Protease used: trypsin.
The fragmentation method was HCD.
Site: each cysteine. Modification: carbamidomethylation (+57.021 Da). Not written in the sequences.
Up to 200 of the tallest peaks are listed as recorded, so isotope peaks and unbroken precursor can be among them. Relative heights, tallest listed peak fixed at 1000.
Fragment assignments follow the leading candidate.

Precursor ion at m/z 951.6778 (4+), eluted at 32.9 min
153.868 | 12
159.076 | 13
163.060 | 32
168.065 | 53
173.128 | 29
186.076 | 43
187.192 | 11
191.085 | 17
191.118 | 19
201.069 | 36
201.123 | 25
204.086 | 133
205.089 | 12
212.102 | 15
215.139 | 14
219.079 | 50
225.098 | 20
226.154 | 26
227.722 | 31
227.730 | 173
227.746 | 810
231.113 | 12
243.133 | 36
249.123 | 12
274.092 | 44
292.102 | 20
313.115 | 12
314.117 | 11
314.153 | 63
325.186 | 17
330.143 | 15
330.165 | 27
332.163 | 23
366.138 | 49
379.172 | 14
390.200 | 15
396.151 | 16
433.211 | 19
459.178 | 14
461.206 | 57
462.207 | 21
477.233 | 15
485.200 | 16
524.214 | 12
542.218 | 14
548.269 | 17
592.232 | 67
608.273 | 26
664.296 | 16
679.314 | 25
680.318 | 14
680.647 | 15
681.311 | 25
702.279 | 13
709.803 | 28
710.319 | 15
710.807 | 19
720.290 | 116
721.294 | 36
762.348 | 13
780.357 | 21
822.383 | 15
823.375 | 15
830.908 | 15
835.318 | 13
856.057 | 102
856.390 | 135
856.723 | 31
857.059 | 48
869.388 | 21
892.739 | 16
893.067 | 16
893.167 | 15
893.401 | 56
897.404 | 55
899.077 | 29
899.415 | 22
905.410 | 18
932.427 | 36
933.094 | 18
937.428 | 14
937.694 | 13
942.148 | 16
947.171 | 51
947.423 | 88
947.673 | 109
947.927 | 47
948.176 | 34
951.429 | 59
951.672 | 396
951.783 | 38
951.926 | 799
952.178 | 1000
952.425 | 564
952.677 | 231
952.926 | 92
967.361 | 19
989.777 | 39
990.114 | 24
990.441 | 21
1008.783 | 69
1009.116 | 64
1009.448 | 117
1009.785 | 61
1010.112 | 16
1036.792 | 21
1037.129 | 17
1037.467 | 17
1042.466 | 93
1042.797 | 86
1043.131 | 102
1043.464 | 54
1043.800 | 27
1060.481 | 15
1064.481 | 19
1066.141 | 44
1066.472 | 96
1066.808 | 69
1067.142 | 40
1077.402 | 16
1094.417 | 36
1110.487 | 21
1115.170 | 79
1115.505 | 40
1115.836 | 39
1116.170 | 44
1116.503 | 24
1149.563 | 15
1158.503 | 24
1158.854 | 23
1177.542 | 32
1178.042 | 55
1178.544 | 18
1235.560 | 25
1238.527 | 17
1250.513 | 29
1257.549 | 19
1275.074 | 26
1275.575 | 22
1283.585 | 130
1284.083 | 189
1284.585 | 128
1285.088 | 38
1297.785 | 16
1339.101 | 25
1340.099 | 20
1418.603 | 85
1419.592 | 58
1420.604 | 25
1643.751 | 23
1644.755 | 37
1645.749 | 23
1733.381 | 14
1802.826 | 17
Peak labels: 592.232 y4 | 720.290 y5 | 835.318 y6 | 1094.417 y8 | 1250.513 y10 | 1418.603 y12 | 709.803 y12++ | 1643.751 y14 | 822.383 y14++ | 1177.542 y22++ | 1283.585 y24++ | 856.057 y24+++ | 932.427 y26+++ | 989.777 y28+++ | 1008.783 y29+++ | 1042.466 y30+++ | 1066.141 y31+++ | 1115.170 y32+++ | 219.079 b2 | 332.163 b3 | 461.206 b4 | 608.273 b5 | 679.314 b6 | 780.357 b7 | 1110.487 b11 | 1238.527 b12 | 1077.402 y8-NH3 | 1275.074 y24-NH3++ | 1339.101 y25-NH3++ | 201.069 b2-H2O | 314.153 b3-H2O | 762.348 b7-H2O | 191.085 a2 | 433.211 a4 | 947.171 p-H2O++++ | 947.423 p-NH3++++ | 951.672 p++++ | 325.186 PAGV internal | 330.165 SLE internal | 390.200 LEF internal | 477.233 SLEF internal | 462.207 b4 isotope | 680.318 b6 isotope | 721.294 y5 isotope | 856.390 y24+++ isotope | 856.723 y24+++ 2nd isotope | 857.059 y24+++ 3rd isotope | 947.673 p-NH3++++ isotope | 947.927 p-NH3++++ 2nd isotope | 948.176 p-NH3++++ 3rd isotope | 951.926 p++++ isotope | 952.178 p++++ 2nd isotope | 952.425 p++++ 3rd isotope | 990.114 y28+++ isotope | 990.441 y28+++ 2nd isotope | 1009.116 y29+++ isotope | 1009.448 y29+++ 2nd isotope | 1009.785 y29+++ 3rd isotope | 1042.797 y30+++ isotope | 1043.131 y30+++ 2nd isotope | 1043.464 y30+++ 3rd isotope | 1066.472 y31+++ isotope | 1066.808 y31+++ 2nd isotope | 1067.142 y31+++ 3rd isotope | 1115.505 y32+++ isotope | 1115.836 y32+++ 2nd isotope | 1116.170 y32+++ 3rd isotope | 1178.042 y22++ isotope | 1178.544 y22++ 2nd isotope | 1275.575 y24-NH3++ isotope | 1284.083 y24++ isotope | 1284.585 y24++ 2nd isotope | 1285.088 y24++ 3rd isotope | 1644.755 y14 isotope | 1645.749 y14 2nd isotope
Best match: MSLEFATGDGTQPN[Deamidated]GGLSHTGTPKPAGVQMDQPCCR - 70%; or anything else - 30%